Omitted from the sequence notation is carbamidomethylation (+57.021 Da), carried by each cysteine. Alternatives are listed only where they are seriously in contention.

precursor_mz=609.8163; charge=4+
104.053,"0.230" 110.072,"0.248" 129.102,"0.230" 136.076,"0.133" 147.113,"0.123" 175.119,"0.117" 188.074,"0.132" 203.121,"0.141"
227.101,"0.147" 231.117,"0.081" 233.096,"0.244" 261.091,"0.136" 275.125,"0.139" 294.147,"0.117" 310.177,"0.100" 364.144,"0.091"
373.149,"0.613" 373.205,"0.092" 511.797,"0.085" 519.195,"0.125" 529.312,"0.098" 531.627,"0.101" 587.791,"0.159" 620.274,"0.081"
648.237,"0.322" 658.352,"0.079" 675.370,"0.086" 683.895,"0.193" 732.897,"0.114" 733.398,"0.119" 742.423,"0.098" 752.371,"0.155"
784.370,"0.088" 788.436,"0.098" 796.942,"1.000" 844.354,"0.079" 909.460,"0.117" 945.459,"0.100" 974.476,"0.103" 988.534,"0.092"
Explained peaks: imm. H = 110.07, y1-18 = 129.10, y1 = 147.11, int. EP = 227.10, b2 = 275.13, b6-18^2 = 364.14, b6^2 = 373.15, b4 = 519.20, y4 = 529.31, y14^3 = 531.63, b5 = 648.24, y5 = 658.35, y12^2 = 683.90, y14-17^2 = 788.44, y14^2 = 796.94, b7 = 844.35, b17-18^2 = 945.46
ID: HHEDEPVPEIRPISAAEERPK
Match confidence: 90%
Runners-up: none
Precursor error: +6.9 ppm
From protein: Sorting nexin-2 (DPMN_100729, A0A9D4LGF3)
Location: 83-103
Neutral mass: 2435.236 Da
Stretches of unproven order: E3-D4, P8-E9, I10-A16, E18-P20

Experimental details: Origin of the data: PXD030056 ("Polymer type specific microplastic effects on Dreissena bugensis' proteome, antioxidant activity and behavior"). The sample analysed here came from Dreissena rostriformis bugensis. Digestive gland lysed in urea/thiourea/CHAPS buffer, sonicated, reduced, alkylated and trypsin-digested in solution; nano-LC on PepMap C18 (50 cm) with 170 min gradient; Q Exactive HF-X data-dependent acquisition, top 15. Recorded for this sample: material: digestive gland. Proteins were digested with trypsin. Note that the instrument was Q Exactive HF-X.